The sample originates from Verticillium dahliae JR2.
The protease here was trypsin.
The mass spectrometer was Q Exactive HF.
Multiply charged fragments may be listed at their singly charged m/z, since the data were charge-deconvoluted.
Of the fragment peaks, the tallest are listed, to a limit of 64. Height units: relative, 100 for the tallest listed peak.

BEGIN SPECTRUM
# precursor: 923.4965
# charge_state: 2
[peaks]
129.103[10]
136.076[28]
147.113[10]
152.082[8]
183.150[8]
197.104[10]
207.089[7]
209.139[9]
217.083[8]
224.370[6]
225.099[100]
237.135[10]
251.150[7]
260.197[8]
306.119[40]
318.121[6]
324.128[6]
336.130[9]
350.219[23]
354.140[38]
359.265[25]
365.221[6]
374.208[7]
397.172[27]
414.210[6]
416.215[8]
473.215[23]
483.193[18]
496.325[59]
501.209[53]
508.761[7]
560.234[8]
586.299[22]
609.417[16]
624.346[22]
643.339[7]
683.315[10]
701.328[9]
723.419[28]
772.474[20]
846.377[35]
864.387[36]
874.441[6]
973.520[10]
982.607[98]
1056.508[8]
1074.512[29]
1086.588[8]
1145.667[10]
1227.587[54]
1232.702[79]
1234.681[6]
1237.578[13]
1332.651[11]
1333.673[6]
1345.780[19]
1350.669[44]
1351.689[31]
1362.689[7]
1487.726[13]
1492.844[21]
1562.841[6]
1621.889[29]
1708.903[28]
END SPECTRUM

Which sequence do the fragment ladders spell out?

At charge 2+, a precursor m/z of 923.4965 gives a neutral mass of 1844.978 Da.

Series: y; read from: C-terminus; start: water plus a proton (19.018):
y1 147.113: +128.095 = K
y2 260.197: +113.084 = L/I
y3 359.265: +99.068 = V
y4 496.325: +137.060 = H
y5 609.417: +113.092 = L/I
y6 772.474: +163.057 = Y
y8 982.607: +210.133 = a gap (could be L/I + P, in either order)
y9 1145.667: +163.060 = Y
y10 1232.702: +87.035 = S
y11 1345.780: +113.078 = L/I
y12 1492.844: +147.064 = F
y13 1621.889: +129.045 = E
y14 1708.903: +87.014 = S
Delta (MH+ - last y): 137.08 = H

b-ion series, N-terminus onward, starting at 1.007 (a proton):
b2 225.099: +224.092 = a gap (could be H + S, in either order)
b3 354.140: +129.041 = E
b4 501.209: +147.069 = F
b6 701.328: +200.119 = a gap (could be L/I + S, or T + V, in either order)
b7 864.387: +163.059 = Y
b9 1074.512: +210.125 = a gap (could be L/I + P, in either order)
b10 1237.578: +163.066 = Y
b11 1350.669: +113.091 = L/I
b12 1487.726: +137.057 = H
Mass difference, last b ion to MH+ minus H2O: 340.25 = a gap of unknown composition

The steps fix HSEFLSY<gap 210.125>YLHVLK, where a mass stands for residues that they leave open. L is written for L/I.

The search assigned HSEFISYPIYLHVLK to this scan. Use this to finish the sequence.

210.125: PI, 210.137 by calculation
Total: 1844.983 Da calculated, 1844.978 Da from the precursor.

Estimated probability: 0.99
Identified fragments:
  225.099 b2
  982.607 y8
  1232.702 y10
  496.325 y4
  501.209 b4
  1350.669 b11
  354.140 b3
  864.387 b7
  846.377 b7-H2O
  1621.889 y13
  1074.512 b9
  1708.903 y14
  723.419 internal PIYLHV
  136.076 Y immonium
  359.265 y3
  473.215 a4
  350.219 internal LHV
  624.346 internal PIYLH
  1492.844 y12
  772.474 y6
  1345.780 y11
  483.193 b4-H2O
  609.417 y5
  1237.578 b10
  1487.726 b12
  1332.651 b11-H2O
  147.113 y1
  1145.667 y9
  197.104 a2
  683.315 b6-H2O
  129.103 y1-H2O
  237.135 internal HV
  336.130 b3-H2O
  701.328 b6
  209.139 internal HV-CO
  217.083 internal SE
  1056.508 b9-H2O
  260.197 y2
  374.208 internal YPI
  251.150 internal LH
  207.089 b2-H2O
  414.210 internal YLH